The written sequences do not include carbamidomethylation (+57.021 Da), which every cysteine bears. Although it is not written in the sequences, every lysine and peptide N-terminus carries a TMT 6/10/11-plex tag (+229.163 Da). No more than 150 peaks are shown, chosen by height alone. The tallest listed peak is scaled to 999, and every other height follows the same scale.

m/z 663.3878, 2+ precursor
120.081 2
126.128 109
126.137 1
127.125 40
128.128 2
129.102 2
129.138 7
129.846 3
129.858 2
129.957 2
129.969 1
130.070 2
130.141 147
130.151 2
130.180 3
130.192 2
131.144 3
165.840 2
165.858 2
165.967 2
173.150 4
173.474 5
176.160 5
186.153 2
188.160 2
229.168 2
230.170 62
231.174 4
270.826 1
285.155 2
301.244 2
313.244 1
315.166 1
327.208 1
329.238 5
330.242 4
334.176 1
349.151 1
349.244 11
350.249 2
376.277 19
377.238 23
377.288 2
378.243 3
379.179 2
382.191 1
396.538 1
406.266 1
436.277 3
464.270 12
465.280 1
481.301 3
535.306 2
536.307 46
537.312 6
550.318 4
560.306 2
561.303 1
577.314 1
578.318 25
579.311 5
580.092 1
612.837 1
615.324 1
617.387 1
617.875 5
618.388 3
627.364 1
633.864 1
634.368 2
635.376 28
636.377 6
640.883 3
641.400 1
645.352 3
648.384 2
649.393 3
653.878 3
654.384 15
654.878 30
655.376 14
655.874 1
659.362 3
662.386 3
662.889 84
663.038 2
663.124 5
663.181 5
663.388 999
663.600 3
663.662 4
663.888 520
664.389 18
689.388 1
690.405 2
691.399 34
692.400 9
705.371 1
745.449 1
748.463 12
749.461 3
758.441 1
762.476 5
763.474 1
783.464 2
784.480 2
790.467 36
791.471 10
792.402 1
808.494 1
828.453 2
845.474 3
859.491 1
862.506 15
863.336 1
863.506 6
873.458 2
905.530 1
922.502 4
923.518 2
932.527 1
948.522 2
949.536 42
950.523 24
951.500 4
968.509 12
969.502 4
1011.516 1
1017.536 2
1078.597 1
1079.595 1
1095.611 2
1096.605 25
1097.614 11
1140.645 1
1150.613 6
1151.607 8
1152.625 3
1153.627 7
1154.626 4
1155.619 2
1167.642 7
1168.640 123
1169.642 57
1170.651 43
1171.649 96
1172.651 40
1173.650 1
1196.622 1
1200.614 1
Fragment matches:
mz,ion
376.28,y1 +K
536.31,y2 +C
635.38,y3 +V
748.46,y4 +L
862.51,y5 +N
949.54,y6 +S
377.24,b1 +F
464.27,b2 +S
578.32,b3 +N
691.40,b4 +L
790.47,b5 +V
845.47,y5-NH3
560.31,b3-H2O
349.24,a1
436.28,a2
550.32,a3
762.48,a5
654.38,precursor-H2O++
654.88,precursor-NH3++
663.39,precursor++
315.17,int(SNL)
120.08,imm F
230.17,tag ion
126.13,tag reporter
127.13,tag reporter
128.13,tag reporter
129.14,tag reporter
130.14,tag reporter
131.14,tag reporter
231.17,tag ion isotope
350.25,a1 isotope
378.24,b1 isotope
537.31,y2 isotope
636.38,y3 isotope
655.38,precursor-NH3++ isotope
655.87,precursor-NH3++ 2nd isotope
663.89,precursor++ isotope
664.39,precursor++ 2nd isotope
692.40,b4 isotope
749.46,y4 isotope
763.47,a5 isotope
791.47,b5 isotope
863.51,y5 isotope
Match: FSNLVCK - 0.99
Formula: C54[13C]8H102N12[15N]2O15S
Monoisotopic mass: 1324.7579 Da
Intensity explained: 76%
Bonds covered: 6 of 6
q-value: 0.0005
Observed mass: 1324.761 Da
Residues whose order the peaks leave open: none

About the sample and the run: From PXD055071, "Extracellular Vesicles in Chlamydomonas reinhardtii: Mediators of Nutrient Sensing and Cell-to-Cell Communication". The sample was prepared from Chlamydomonas reinhardtii. Sample conditions: material: extracellular vesicles from culture medium. Proteolysis: trypsin. Measured on Orbitrap Fusion (HCD).